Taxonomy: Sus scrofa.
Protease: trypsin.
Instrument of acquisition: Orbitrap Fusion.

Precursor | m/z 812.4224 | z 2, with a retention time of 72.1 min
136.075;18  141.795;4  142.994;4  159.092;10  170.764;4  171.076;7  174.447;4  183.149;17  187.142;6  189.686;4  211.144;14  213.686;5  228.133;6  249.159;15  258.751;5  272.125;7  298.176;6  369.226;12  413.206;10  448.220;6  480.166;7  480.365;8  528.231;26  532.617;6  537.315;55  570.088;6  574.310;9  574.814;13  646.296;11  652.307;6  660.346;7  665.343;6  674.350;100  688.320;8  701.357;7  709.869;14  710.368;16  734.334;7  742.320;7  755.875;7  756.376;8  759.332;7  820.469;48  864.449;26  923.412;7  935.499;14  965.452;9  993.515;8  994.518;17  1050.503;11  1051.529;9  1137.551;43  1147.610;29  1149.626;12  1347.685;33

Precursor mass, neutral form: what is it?
1622.830 Da = 2 × (m/z − 1.00728).

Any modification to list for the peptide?
None to report.

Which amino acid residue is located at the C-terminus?
It is arginine (R).

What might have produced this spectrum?
IYPLSDDPSVPAPPR, 99%

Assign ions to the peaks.
136.075 Imm-Y; 183.149 int PL-CO; 211.144 int PL; 249.159 a2+; 298.176 int PLS; 369.226 y3+; 413.206 int PLSD; 528.231 int PLSDD; 537.315 y5+; 665.343 y13-H2O++; 674.350 y13++; 755.875 y14++; 756.376 y14++ isotope; 820.469 y8+; 935.499 y9+; 1050.503 y10+; 1137.551 y11+; 1347.685 y13+

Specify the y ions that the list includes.
y3, y5, y8, y9, y10, y11, y13 and y14.

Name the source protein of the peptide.
Myoferlin (MYOF, A0A8D1DCJ4), residues 1526 to 1540 (other genes whose proteins hold it: 3).